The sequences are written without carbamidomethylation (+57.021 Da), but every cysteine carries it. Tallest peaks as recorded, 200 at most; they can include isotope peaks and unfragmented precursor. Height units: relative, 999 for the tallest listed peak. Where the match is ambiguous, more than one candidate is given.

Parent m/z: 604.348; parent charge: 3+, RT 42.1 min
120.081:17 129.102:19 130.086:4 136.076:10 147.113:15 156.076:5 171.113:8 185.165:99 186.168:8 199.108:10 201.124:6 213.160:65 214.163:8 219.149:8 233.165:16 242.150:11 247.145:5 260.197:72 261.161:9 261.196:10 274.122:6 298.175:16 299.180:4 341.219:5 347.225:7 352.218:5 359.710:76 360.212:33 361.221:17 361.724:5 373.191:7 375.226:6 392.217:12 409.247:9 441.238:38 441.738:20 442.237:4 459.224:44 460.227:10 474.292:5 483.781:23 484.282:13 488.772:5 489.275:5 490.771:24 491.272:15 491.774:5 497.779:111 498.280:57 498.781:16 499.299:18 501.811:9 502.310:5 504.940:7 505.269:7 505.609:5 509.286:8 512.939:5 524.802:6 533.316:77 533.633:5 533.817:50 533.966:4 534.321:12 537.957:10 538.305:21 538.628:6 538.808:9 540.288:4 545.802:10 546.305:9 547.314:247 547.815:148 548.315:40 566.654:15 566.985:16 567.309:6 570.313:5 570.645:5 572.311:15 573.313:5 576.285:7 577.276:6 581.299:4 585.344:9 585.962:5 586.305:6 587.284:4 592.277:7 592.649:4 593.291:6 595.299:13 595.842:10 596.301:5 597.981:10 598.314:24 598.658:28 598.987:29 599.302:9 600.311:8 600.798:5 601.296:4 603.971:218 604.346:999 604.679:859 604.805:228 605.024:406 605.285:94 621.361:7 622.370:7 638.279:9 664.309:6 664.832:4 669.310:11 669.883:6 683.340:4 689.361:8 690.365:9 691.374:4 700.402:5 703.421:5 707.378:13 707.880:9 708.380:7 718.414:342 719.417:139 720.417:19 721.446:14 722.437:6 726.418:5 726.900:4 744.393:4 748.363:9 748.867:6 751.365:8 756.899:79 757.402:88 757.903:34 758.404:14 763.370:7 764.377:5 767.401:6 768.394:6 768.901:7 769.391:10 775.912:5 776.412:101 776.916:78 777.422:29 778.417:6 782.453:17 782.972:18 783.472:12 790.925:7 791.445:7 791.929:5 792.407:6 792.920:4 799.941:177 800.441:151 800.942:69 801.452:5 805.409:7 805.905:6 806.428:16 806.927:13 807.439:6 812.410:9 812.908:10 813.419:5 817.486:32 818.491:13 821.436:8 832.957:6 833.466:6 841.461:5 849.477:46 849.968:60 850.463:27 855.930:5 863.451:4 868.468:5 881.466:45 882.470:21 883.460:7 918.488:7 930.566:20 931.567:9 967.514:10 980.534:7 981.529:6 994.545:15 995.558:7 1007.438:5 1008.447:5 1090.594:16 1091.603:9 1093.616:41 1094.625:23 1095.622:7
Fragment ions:
- y1, 147.11
- y2, 260.20
- y3, 375.23
- y4, 474.29
- y5, 621.36
- y6, 718.41
- y6^2+, 359.71
- y7, 817.49
- y7^2+, 409.25
- y8, 930.57
- y9, 1090.59
- y9^2+, 545.80
- y12^2+, 707.38
- y14^2+, 799.94
- y14^3+, 533.63
- y15^2+, 849.48
- y15^3+, 566.65
- b2, 213.16
- b6, 622.37
- b7, 721.45
- b7^2+, 361.22
- b8, 881.47
- b8^2+, 441.24
- b9, 994.55
- b9^2+, 497.78
- b10, 1093.62
- b10^2+, 547.31
- b11^2+, 595.84
- b14^2+, 776.41
- b15^2+, 832.96
- y1-H2O, 129.10
- y1-NH3, 130.09
- y6-H2O, 700.40
- y14-H2O^2+, 790.93
- b7-H2O, 703.42
- b7-H2O^2+, 352.22
- b8-H2O, 863.45
- b9-H2O^2+, 488.77
- b10-H2O^2+, 538.31
- a2, 185.17
- precursor^3+, 604.35
- internal FV-CO, 219.15
- internal FV, 247.15
- internal CL, 274.12
- internal VCL, 373.19
- internal PFVD, 459.22
- internal PFVDI, 572.31
- imm. F, 120.08
- a2 M+1, 186.17
- b2 M+1, 214.16
- y6^2+ M+1, 360.21
- b7^2+ M+1, 361.72
- b8^2+ M+1, 441.74
- b8^2+ M+2, 442.24
- internal PFVD M+1, 460.23
- b9-H2O^2+ M+1, 489.28
- b9^2+ M+1, 498.28
- b9^2+ M+2, 498.78
- y14^3+ M+1, 533.97
- b10-H2O^2+ M+1, 538.81
- y9^2+ M+1, 546.31
- b10^2+ M+1, 547.82
- b10^2+ M+2, 548.32
- y15^3+ M+1, 566.99
- internal PFVDI M+1, 573.31
- precursor^3+ M+1, 604.68
- y12^2+ M+1, 707.88
- y12^2+ M+2, 708.38
- y6 M+1, 719.42
- y6 M+2, 720.42
- b14^2+ M+1, 776.92
- b14^2+ M+2, 777.42
- y14^2+ M+1, 800.44
- y14^2+ M+2, 800.94
- y7 M+1, 818.49
- b15^2+ M+1, 833.47
- b8 M+1, 882.47
- y8 M+1, 931.57
- y9 M+1, 1091.60
- b10 M+1, 1094.63
- b10 M+2, 1095.62
Putative IDs:
- IVGKHSVCLVPFVDIK, probability 99%
Formula: C84H139N21O21S; Bonds covered: 13 of 15; Order not fixed by the main ion series: G3-K4, H5-S6

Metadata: Fragmentation by HCD. The peptides are synthetic standards.